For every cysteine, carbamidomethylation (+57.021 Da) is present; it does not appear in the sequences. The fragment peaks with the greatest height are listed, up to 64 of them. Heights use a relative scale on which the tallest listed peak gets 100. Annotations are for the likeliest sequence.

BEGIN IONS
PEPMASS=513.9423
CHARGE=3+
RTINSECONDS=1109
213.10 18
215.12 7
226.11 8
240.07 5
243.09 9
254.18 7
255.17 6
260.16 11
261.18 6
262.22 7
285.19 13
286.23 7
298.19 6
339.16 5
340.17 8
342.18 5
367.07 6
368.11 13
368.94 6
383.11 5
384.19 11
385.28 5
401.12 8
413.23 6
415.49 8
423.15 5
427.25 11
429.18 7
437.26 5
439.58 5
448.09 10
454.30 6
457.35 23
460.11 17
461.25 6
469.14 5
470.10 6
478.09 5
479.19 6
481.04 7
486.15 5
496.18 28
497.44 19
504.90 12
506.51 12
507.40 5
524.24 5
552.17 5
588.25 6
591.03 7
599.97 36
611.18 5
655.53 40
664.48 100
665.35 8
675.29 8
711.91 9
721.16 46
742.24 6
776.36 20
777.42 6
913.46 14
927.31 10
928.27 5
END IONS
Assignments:
460.11 y4
588.25 y5
675.29 y6
776.36 y7
913.46 y8
457.35 y8 2+
599.97 y11 2+
664.48 y12 2+
721.16 y13 2+
213.10 b2
342.18 b3
655.53 y12-H2O 2+
711.91 y13-H2O 2+
461.25 y4 13C
777.42 y7 13C
First choice: VLEGEVHTSKPSTR (99%)
PTMs: none
Molecular formula: C65H110N20O23
Calculated mass: 1538.8053 Da
Error: -0.1 ppm
Cleavages seen: 8 of 13
Protein match: Polyketide synthase PksJ (pksJ, P40806)
Protein positions: 2654-2667
Precursor neutral mass: 1538.805 Da
Order not shown by the fragments: G4-V6, P11-R14

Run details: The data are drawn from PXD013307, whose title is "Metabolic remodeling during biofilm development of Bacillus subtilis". The sample material stems from Bacillus subtilis subsp. subtilis NCIB 3610 = ATCC 6051 = DSM 10. Sample details: strain: NCIB 3610; material: pellicle biofilm cells; time: 32 h. Cleavage enzyme: trypsin. The spectra were recorded with HCD fragmentation. MS2 resolution: low (0.5 m/z tolerance).